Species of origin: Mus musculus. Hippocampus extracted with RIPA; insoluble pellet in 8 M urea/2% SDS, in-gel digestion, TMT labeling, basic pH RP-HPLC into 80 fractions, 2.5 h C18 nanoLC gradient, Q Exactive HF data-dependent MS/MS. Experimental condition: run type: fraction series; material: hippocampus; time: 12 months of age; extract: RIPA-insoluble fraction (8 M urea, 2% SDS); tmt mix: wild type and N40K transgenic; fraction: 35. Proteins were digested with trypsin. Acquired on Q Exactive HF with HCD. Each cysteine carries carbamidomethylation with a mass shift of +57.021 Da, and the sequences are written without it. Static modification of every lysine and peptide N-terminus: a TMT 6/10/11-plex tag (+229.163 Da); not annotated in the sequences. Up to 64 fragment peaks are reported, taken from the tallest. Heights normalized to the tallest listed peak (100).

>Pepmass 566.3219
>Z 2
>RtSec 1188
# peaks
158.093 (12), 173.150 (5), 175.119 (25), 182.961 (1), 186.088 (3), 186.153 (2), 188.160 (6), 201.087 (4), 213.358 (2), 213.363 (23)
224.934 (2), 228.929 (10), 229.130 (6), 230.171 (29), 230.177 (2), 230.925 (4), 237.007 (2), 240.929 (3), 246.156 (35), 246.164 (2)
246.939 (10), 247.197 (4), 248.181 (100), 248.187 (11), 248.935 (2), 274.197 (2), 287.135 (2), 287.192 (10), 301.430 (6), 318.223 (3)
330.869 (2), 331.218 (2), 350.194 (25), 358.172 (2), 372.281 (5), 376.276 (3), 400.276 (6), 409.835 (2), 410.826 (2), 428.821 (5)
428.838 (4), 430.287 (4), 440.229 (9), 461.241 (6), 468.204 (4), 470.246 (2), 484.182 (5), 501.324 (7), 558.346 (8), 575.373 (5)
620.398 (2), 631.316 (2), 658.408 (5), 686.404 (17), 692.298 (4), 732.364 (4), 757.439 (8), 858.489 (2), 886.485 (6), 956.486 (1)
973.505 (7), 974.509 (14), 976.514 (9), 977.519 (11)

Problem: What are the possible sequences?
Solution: GLTGQAEAR
Estimated confidence: 99%
Other candidates: none

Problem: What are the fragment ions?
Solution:
246.156 y2
230.171 whole tag
175.119 y1
686.404 b5
158.093 y1-NH3
287.192 b1
757.439 b6
558.346 b4
501.324 b3
229.130 y2-NH3
886.485 b7
400.276 b2
658.408 a5
372.281 a2
732.364 y7
358.172 y3-NH3
287.135 internal-TGQ
631.316 y6
858.489 a7

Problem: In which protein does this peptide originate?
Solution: Ubiquitin thioesterase OTU1 (Yod1, Q8CB27), residues 321 to 329.

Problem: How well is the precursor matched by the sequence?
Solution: The m/z calculates to 566.3196, so the error is +4.0 ppm.